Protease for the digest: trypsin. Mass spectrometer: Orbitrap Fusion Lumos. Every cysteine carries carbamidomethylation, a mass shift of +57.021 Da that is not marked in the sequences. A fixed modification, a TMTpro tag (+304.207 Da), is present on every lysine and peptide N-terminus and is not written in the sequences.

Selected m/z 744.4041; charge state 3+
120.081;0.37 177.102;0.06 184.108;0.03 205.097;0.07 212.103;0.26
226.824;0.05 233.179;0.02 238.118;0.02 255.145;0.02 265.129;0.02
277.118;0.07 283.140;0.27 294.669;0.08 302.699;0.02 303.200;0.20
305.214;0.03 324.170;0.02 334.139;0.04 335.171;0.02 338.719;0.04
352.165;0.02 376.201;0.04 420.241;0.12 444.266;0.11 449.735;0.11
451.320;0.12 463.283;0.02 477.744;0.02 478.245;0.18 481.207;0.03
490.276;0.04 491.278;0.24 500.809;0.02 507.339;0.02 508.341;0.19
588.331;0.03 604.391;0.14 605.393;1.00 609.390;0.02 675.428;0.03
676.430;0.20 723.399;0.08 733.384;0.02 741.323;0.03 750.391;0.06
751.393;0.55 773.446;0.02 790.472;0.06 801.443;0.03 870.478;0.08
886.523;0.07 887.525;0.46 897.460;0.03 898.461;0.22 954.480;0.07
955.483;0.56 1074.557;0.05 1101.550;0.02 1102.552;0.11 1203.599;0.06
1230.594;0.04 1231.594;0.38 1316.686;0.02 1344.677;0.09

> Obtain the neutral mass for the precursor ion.
The calculation (m/z − 1.00728) × 3 returns 2230.190 Da.

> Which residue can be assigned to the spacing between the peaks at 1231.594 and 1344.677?
The residue mass of leucine or isoleucine (L/I) is 113.084, which matches the gap of 113.083.

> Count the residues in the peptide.
Number of residues: 15.

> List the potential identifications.
DAPYFGFEIPNAPGK 0.99

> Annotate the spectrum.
{"immonium F": 120.081, "int(FG-28)": 177.102, "int(PN-28)": 184.108, "int(FG)": 205.097, "int(PN)": 212.103, "int(FE)": 277.118, "int(PNA)": 283.140, "y3^2": 303.200, "cleaved tag": 305.214, "int(GFE)": 334.139, "y4^2": 338.719, "int(FGF)": 352.165, "b1": 420.241, "y6^2": 444.266, "y1": 451.320, "a2": 463.283, "int(FGFE)": 481.207, "b2": 491.278, "y7^2": 500.809, "y2": 508.341, "b3": 588.331, "y3": 605.393, "y4": 676.430, "a4": 723.399, "b4-18": 733.384, "int(PYFGFE)": 741.323, "b4": 751.393, "y5-17": 773.446, "y5": 790.472, "y6": 887.525, "b5": 898.461, "b6": 955.483, "a7": 1074.557, "b7": 1102.552, "a8": 1203.599, "b8": 1231.594, "a9": 1316.686, "b9": 1344.677}

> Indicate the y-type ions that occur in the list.
y1, y2, y3, y4, y5, y6 and y7.

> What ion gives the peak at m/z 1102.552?
The ion observed at m/z 1102.552 is b7. It represents the first 7 residues (DAPYFGF), charge 1+.